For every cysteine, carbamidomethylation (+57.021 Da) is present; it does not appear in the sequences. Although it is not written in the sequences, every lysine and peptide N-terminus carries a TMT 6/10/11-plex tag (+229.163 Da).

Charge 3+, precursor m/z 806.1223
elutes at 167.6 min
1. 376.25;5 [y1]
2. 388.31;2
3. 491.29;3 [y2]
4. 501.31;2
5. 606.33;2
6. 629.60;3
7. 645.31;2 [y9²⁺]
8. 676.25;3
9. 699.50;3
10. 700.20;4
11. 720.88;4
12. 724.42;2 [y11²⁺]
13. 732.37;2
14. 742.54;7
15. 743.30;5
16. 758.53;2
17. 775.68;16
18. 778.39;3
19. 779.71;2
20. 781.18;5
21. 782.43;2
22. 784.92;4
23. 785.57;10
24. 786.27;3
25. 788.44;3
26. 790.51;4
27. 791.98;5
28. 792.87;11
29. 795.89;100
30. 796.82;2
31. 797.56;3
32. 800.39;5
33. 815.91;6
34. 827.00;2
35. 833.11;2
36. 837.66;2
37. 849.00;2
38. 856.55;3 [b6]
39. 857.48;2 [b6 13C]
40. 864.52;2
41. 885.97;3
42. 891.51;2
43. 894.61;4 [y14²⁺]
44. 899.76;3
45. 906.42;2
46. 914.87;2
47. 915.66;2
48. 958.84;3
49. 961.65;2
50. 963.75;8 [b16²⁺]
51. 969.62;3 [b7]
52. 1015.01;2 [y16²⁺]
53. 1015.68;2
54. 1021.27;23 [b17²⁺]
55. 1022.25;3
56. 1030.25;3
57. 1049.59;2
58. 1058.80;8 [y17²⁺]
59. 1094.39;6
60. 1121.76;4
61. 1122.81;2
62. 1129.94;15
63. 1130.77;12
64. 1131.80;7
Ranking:
#1 ASLQNLLSASQAQLRDDK | 0.99
Chemical formula: C97[13C]8H180N28[15N]2O34; Calculated monoisotopic mass: 2415.3487 Da; Error: -1.5 ppm; Matched intensity: 18%; Cleavages seen: 8 of 17; Source protein: Fumarylacetoacetase (Fah, P25093); Position in protein: 83-100; Measured neutral mass: 2415.345 Da; Residues the ladder does not order: L3-Q4, N5-L6, S8-A9, S10-D16

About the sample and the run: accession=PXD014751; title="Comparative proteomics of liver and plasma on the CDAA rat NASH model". Origin (species): Rattus norvegicus. Conditions of this sample: strain: Han Wistar (RjHan:WI); time: 12 weeks on diet; diet: CDAA and CSAA animals mixed in one TMT plex. Proteolysis: trypsin. Instrument: Orbitrap Fusion Lumos; fragmentation: CID. The fragment scans are low resolution (about ±0.5 m/z).